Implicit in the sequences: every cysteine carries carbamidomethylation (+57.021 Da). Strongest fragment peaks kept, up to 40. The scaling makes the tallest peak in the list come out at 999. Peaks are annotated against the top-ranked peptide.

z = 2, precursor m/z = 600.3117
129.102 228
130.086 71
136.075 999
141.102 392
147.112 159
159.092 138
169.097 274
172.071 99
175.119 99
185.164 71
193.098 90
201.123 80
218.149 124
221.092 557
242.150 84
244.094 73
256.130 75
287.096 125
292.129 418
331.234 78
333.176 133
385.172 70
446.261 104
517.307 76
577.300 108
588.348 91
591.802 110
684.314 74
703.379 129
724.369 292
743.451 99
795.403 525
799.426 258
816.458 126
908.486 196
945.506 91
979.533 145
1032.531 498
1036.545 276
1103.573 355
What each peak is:
ion	m/z
immonium Y	136.075
b2	221.092
y7	795.403
b3	292.129
y6	724.369
y10	1036.545
y1-H2O	129.102
y8	908.486
y1	147.112
y9	979.533
y3	333.176
precursor-NH3^2+	591.802
y5	577.300
y4	446.261
a2	193.098
internal GAL	242.150
y1-NH3	130.086
Rank 1: YGALAFMLGEK (prob. 0.90)
Modifications: none; Elemental formula: C56H86N12O15S; Calculated monoisotopic mass: 1198.6056 Da; Backbone bonds with an ion: 9 of 10; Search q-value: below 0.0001; Residues whose order the peaks leave open: G9-E10

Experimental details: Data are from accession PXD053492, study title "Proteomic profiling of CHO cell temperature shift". Taxon: Cricetulus griseus. Sample conditions: strain: CHO-K1 (monoclonal antibody producing); material: cells; medium: SFM-II; treatment: temperature shift to 31 °C. The protein sample was treated with trypsin for digestion. Tandem mass spectra were obtained on Orbitrap Eclipse by means of HCD fragmentation.